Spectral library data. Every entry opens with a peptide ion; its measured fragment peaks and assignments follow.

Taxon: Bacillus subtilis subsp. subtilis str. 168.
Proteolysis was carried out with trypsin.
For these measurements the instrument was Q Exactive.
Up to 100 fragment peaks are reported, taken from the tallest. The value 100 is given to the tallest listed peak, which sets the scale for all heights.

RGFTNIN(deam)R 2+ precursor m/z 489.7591
    110.072 ... 2%
    112.087 ... 7% = immonium R-NH3
    115.087 ... 5%
    116.071 ... 6%
    120.081 ... 30% = immonium F
    129.103 ... 22%
    130.087 ... 5%
    130.097 ... 2%
    144.002 ... 2%
    146.460 ... 2%
    147.113 ... 9%
    155.082 ... 2%
    157.109 ... 11% = y_1-H2O
    158.092 ... 10% = y_1-NH3
    169.109 ... 3%
    175.119 ... 89% = y_1
    175.136 ... 2%
    175.526 ... 2%
    193.654 ... 2%
    197.104 ... 4% = b_2-NH3
    211.796 ... 12%
    227.393 ... 2%
    228.171 ... 2%
    233.165 ... 40%
    249.123 ... 4%
    257.197 ... 3%
    261.129 ... 3%
    261.160 ... 11%
    273.120 ... 6% = y_2-NH3
    275.208 ... 10%
    328.114 ... 5%
    374.277 ... 3%
    427.187 ... 2%
    446.270 ... 4%
    461.310 ... 3%
    465.983 ... 2%
    475.183 ... 2%
    559.261 ... 4% = b_5-NH3
    576.287 ... 12% = b_5
    590.348 ... 6%
    661.374 ... 5% = a_6
    689.371 ... 3% = b_6
    719.396 ... 31%
    765.392 ... 2% = y_6
    774.845 ... 2%
    787.365 ... 6% = b_7-NH3
    804.399 ... 26% = b_7
    822.409 ... 17% = y_7
    866.465 ... 28%
    919.463 ... 5%
    961.484 ... 13%
    978.514 ... 100% = p
    1004.945 ... 2%
Confidence in the match: 0.99

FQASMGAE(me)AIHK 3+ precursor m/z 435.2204
    101.071 ... 2% = immonium Q
    102.055 ... 4%
    103.055 ... 3%
    104.053 ... 18% = immonium M
    110.072 ... 21% = immonium H
    116.071 ... 17%
    120.081 ... 100% = immonium F
    121.097 ... 1%
    129.066 ... 3% = int. GA
    129.102 ... 11% = y_1-H2O
    130.087 ... 8% = y_1-NH3
    131.082 ... 3% = int. AS-CO
    136.077 ... 2%
    143.082 ... 7%
    143.118 ... 2%
    147.113 ... 12% = y_1
    155.081 ... 2%
    156.077 ... 3%
    159.076 ... 2% = int. AS
    165.103 ... 21%
    172.110 ... 2%
    175.119 ... 4%
    187.109 ... 2% = int. AE(me)-CO
    187.144 ... 41%
    191.086 ... 4% = int. SM-CO
    200.141 ... 4%
    204.135 ... 4%
    215.104 ... 2% = int. AE(me)
    215.139 ... 5%
    219.080 ... 2% = int. SM
    242.081 ... 3%
    251.150 ... 2% = int. IH
    259.109 ... 5% = b_2-NH3
    266.161 ... 10% = y_2-H2O
    269.128 ... 2%
    276.103 ... 3% = int. SMG
    276.133 ... 13% = b_2
    284.172 ... 19% = y_2
    290.166 ... 2%
    317.217 ... 3%
    322.189 ... 2% = int. AIH
    325.152 ... 3%
    343.163 ... 2% = int. GAE(me)A
    368.194 ... 4%
    371.203 ... 1%
    397.257 ... 5% = y_3
    416.193 ... 3% = b_4-H2O
    428.249 ... 2%
    458.169 ... 4%
    465.244 ... 2% = int. E(me)AIH
    468.295 ... 8% = y_4
    481.277 ... 2%
    542.293 ... 5%
    548.278 ... 3%
    611.346 ... 4% = y_5
    655.378 ... 24%
    739.413 ... 17% = y_7
    870.449 ... 4% = y_8
Confidence in the match: 0.90

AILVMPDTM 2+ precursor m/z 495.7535
    104.053 ... 34% = immonium M
    104.926 ... 3%
    110.072 ... 5%
    120.081 ... 28%
    133.032 ... 23%
    135.485 ... 4%
    136.075 ... 10%
    150.059 ... 55% = y_1
    157.134 ... 100% = a_2
    161.621 ... 3%
    175.119 ... 18%
    185.092 ... 4% = int. PD-CO
    185.129 ... 76% = b_2
    185.166 ... 23% = int. LV-CO
    190.052 ... 5%
    199.181 ... 9%
    205.100 ... 4%
    213.087 ... 31% = int. PD
    213.160 ... 12% = int. LV
    233.096 ... 13% = y_2-H2O
    240.131 ... 4%
    242.153 ... 4%
    251.106 ... 28% = y_2
    274.189 ... 8%
    284.197 ... 4%
    298.213 ... 70% = b_3
    304.891 ... 6%
    314.135 ... 31% = int. PDT
    344.125 ... 5% = int. MPD
    348.123 ... 5% = y_3-H2O
    353.218 ... 6%
    397.281 ... 24% = b_4
    445.177 ... 36% = y_4-H2O
    463.185 ... 24% = y_4
    466.300 ... 5%
    481.314 ... 13%
    549.313 ... 29%
    576.214 ... 11% = y_5-H2O
    594.229 ... 7% = y_5
    594.399 ... 19%
    664.339 ... 16%
    707.479 ... 6%
    1005.391 ... 4%
Confidence in the match: 0.99

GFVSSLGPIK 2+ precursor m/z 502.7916
    101.909 ... 2%
    110.072 ... 3%
    120.081 ... 60% = immonium F
    127.087 ... 2% = int. GP-CO
    129.102 ... 11% = y_1-H2O
    130.086 ... 8% = y_1-NH3
    136.076 ... 28%
    143.118 ... 30% = int. LG-CO
    147.113 ... 16% = y_1
    155.081 ... 4% = int. GP
    159.091 ... 2%
    159.113 ... 4% = int. VS-CO
    171.113 ... 4% = int. LG
    175.119 ... 4%
    177.102 ... 100% = a_2
    183.149 ... 6% = int. PI-CO
    185.166 ... 1%
    187.108 ... 6% = int. VS
    187.144 ... 5%
    192.068 ... 2%
    197.129 ... 2%
    205.098 ... 45% = b_2
    210.261 ... 9%
    211.144 ... 3% = int. PI
    215.139 ... 6%
    219.149 ... 4% = int. FV-CO
    234.145 ... 2%
    235.144 ... 17%
    238.120 ... 1%
    240.170 ... 3%
    243.133 ... 1%
    247.107 ... 1%
    247.144 ... 1% = int. FV
    259.144 ... 3%
    260.197 ... 4% = y_2
    263.139 ... 4%
    268.166 ... 2% = int. LGP
    290.080 ... 1%
    299.062 ... 5%
    304.165 ... 4% = b_3
    304.870 ... 3%
    333.191 ... 2%
    339.238 ... 2% = y_3-H2O
    357.251 ... 9% = y_3
    414.272 ... 24% = y_4
    423.812 ... 1%
    427.404 ... 2%
    527.354 ... 5% = y_5
    614.388 ... 18% = y_6
    630.354 ... 5%
    701.286 ... 1%
    701.420 ... 58% = y_7
    743.441 ... 12%
    782.465 ... 2%
    800.488 ... 29% = y_8
    842.506 ... 3%
Confidence in the match: 0.99